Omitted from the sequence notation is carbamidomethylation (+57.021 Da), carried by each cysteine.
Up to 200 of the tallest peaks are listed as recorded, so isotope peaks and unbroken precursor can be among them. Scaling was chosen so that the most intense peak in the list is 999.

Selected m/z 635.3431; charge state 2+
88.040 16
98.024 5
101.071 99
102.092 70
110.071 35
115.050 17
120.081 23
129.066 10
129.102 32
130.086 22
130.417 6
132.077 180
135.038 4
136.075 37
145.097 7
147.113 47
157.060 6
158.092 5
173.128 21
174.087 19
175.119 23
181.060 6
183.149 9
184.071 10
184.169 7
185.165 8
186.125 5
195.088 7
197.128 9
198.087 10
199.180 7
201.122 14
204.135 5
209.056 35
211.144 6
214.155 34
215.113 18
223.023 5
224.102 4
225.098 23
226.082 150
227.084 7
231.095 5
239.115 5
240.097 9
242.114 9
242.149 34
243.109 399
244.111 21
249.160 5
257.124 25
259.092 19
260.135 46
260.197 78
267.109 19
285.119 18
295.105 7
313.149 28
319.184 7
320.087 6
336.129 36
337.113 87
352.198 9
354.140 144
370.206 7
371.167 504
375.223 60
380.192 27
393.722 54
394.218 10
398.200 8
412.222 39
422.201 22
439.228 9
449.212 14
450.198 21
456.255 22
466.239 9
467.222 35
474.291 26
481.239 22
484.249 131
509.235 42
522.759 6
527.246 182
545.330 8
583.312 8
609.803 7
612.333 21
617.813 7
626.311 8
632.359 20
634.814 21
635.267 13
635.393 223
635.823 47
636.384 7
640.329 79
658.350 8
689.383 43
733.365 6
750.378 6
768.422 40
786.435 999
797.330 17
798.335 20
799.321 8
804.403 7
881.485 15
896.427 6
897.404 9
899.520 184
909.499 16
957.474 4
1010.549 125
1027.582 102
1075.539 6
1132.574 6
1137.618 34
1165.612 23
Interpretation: NQQLPGSAVDIK, 99%
PTMs: none | Monoisotopic mass: 1268.6725 Da | Mass error: -0.6 ppm | Bond coverage: 10 of 11 | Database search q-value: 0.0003 | Neutral mass: 1268.672 Da | Residues whose order the peaks leave open: N1-Q2
Fragment assignments:
147.113	y1
260.197	y2
375.223	y3
474.291	y4
545.330	y5
632.359	y6
689.383	y7
786.435	y8
393.722	y8++
899.520	y9
1027.582	y10
243.109	b2
371.167	b3
484.249	b4
129.102	y1-H2O
130.086	y1-NH3
768.422	y8-H2O
1010.549	y10-NH3
1137.618	y11-H2O
225.098	b2-H2O
226.082	b2-NH3
354.140	b3-NH3
466.239	b4-H2O
467.222	b4-NH3
215.113	a2
456.255	a4
183.149	int LP-CO
211.144	int LP
214.155	int QL-CO
224.102	int PGS-H2O
242.114	int PGS
242.149	int QL
257.124	int QQ
313.149	int PGSA
370.206	int QQL
527.246	int PGSAVD
88.040	imm. D
101.071	imm. Q
227.084	b2-NH3 13C
244.111	b2 13C

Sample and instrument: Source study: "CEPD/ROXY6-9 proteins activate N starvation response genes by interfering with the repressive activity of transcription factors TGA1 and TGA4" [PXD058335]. Organism of origin: Arabidopsis thaliana. Digest: trypsin. Mass spectrometer used: Q Exactive HF. Multiply charged fragments may be listed at their singly charged m/z, since the data were charge-deconvoluted.